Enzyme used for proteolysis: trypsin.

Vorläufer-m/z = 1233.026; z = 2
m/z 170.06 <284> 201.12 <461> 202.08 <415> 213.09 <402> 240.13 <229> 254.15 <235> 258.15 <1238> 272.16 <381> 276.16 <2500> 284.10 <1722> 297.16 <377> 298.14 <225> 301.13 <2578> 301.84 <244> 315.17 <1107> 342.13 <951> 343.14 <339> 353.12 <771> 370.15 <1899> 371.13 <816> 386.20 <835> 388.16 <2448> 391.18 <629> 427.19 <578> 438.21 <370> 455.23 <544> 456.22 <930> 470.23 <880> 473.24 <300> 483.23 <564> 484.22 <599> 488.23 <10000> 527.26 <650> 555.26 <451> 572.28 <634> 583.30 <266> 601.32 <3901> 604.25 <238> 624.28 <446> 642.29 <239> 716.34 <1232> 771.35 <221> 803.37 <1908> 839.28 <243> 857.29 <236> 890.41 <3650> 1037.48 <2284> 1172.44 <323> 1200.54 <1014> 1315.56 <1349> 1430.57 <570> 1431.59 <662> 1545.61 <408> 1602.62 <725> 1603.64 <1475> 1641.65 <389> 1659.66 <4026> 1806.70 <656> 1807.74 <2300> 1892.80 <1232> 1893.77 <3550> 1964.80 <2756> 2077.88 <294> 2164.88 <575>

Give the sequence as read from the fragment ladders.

The 2+ precursor ion, m/z 1233.026, has neutral mass 2464.037 Da.

y series | from C-terminus | start H2O + H+ (19.018):
y2 276.16: +257.14 = maybe E + K, or R + T; order not shown
y3 391.18: +115.02 = D
y4 488.23: +97.05 = P
y5 601.32: +113.09 = L/I
y6 716.34: +115.02 = D
y7 803.37: +87.03 = S
y8 890.41: +87.04 = S
y9 1037.48: +147.07 = F
y10 1200.54: +163.06 = Y
y11 1315.56: +115.02 = D
y12 1430.57: +115.01 = D
y13 1545.61: +115.04 = D
y14 1602.62: +57.01 = G
y ion 1964.80: +362.18 = unidentified residues
y ion 2077.88: +113.08 = L/I
Between the last y ion and the whole peptide (MH+): 387.16 = unidentified residues

b fragments, read from the N-terminus, starting with one proton (1.007):
b2 301.13: +300.12 = maybe H + Y, or N + W; order not shown
b3 388.16: +87.03 = S
b5 572.28: +184.12 = maybe A + L/I; order not shown

Given the precursor mass, the b ion at 572.28 and the y ion at 1964.80 break bonds that are 71.03 apart: A
Given the precursor mass, the b ion at 572.28 and the y ion at 1602.62 break bonds that are 291.15 apart: maybe K + Y; order not shown

From these steps alone: [gap 300.12]SLA[gap 291.15]GDDDYFSSDLPD[gap 257.14]. Read L as L or I.

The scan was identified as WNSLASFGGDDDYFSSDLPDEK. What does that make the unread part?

300.12: WN, 300.122 by calculation
291.15: SFG, 291.122 by calculation
257.14: EK, 257.138 by calculation
Whole peptide: calculated 2464.034 Da, measured 2464.037.

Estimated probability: 0.99
Interpreted peaks:
201.12  internal-SL
202.08  internal-NS
213.09  internal-PD
254.15  internal-SLA-H2O
258.15  y2-H2O
272.16  internal-SLA
276.16  y2
284.10  b2-NH3
297.16  internal-NSL-H2O
301.13  b2
315.17  internal-NSL
342.13  internal-PDE
370.15  b3-H2O
371.13  b3-NH3
386.20  internal-NSLA
388.16  b3
391.18  y3
470.23  y4-H2O
483.23  b4-H2O
484.22  b4-NH3
488.23  y4
555.26  b5-NH3
572.28  b5
583.30  y5-H2O
601.32  y5
642.29  b6-NH3
716.34  y6
803.37  y7
890.41  y8
1037.48  y9
1200.54  y10
1315.56  y11
1430.57  y12
1545.61  y13
1602.62  y14
1641.65  y15-H2O
1659.66  y15
1893.77  y17
1964.80  y18
2077.88  y19